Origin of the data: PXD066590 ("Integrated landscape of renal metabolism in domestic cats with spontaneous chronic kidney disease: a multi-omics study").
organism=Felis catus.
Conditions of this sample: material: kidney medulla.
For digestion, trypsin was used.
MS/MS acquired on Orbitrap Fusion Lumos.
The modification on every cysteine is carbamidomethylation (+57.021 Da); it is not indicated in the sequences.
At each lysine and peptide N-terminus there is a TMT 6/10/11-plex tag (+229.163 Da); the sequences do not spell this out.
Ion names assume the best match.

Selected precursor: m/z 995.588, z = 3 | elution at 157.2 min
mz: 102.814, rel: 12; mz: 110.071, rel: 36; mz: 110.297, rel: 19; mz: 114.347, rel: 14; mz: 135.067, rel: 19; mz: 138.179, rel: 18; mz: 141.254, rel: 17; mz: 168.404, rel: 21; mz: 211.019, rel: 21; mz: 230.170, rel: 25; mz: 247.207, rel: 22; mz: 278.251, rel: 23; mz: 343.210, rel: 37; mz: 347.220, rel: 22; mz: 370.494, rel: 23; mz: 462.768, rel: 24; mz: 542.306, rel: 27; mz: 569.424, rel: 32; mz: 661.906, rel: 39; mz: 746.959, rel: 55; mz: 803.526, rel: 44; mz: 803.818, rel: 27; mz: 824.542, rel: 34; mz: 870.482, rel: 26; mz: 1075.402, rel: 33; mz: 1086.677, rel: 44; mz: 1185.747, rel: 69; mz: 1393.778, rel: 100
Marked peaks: y3 (343.210), y13 (1393.778), b3 (569.424), b5 (803.526), b8 (1086.677), b9 (1185.747), b10^2+ (661.906), b12^2+ (746.959), imm H (110.071), cleaved tag (230.170)
Possible identities:
1. LLLFSPSVVHLGVPLSVGLQLQDAPR [0.90]
Molecular formula: C136[13C]4H231N34[15N]O36; Calculated monoisotopic mass: 2983.7426 Da; Bond coverage: 8 of 25; From protein: C4a anaphylatoxin (A0ABI7YU38); Location: 128-153; Species: Felis catus